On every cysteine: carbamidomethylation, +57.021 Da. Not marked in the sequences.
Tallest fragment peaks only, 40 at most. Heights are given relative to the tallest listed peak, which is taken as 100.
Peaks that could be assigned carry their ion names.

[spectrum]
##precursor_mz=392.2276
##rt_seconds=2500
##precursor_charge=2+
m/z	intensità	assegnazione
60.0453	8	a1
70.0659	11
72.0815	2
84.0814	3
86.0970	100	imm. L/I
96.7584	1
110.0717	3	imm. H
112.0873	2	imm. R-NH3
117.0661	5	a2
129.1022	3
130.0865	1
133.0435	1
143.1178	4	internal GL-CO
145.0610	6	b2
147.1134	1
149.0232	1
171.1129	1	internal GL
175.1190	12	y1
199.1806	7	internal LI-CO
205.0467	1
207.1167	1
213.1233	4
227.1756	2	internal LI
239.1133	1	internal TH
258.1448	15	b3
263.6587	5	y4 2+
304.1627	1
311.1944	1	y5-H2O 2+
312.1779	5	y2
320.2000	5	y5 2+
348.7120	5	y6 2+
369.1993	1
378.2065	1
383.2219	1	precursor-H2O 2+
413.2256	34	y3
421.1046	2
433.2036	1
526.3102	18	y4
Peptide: SGLITHR
Certainty: firm
Close rivals: none in contention
PTMs: none; Formula: C33H58N12O10; Theoretical neutral mass: 782.4399 Da; Precursor error: +1.0 ppm; Matched intensity: 86%; Bonds covered: 6 of 6; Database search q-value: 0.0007; Protein match: K Homology domain-containing protein (TRIADDRAFT_64399, B3SCJ7); Order not shown by the fragments: none

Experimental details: The analysed material came from Trichoplax sp. H2. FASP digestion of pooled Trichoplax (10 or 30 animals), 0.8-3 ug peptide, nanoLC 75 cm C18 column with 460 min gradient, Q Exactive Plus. Sample conditions: material: whole animals. The sample was digested using trypsin. Peptides were fragmented with HCD.